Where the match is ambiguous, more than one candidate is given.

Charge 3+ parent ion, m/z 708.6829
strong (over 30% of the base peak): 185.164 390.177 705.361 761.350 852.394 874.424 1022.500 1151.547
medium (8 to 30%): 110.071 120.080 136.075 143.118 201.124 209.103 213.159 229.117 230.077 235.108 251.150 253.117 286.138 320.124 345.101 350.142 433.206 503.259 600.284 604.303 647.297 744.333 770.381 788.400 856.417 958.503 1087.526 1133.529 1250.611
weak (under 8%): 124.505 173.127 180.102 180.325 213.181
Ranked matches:
1. VLNDDFGLVEGLM(ox)TTIHAY (confidence 99%)
Mods: oxidation on M13
Precursor error: +1.1 ppm
Explained intensity: 83%
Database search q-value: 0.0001
Termini: one end was not made by the enzyme
Order not shown by the fragments: V1-L2, N3-G7, G11-L12, A18-Y19
Identified fragments: immonium H (110.071), immonium F (120.080), immonium Y (136.075), a2 (185.164), internal VE-CO (201.124), internal HA (209.103), b2 (213.159), internal VE (229.117), internal ND (230.077), y2-H2O (235.108), internal IH (251.150), y2 (253.117), internal VEG (286.138), internal DFG (320.124), y3 (390.177), internal DFGL (433.206), y4 (503.259), y5 (604.303), y6 (705.361), b7-NH3 (744.333), b7 (761.350), y7 (852.394), b8-H2O (856.417), b8 (874.424), y9-CH4SO (958.503), y9 (1022.500), y10-H2O (1133.529), y10 (1151.547), y11 (1250.611)

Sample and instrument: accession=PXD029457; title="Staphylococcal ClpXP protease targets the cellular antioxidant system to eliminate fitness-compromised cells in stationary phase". The sample analysed here came from Staphylococcus aureus. Protease for the digest: trypsin. Run on Orbitrap Fusion Lumos.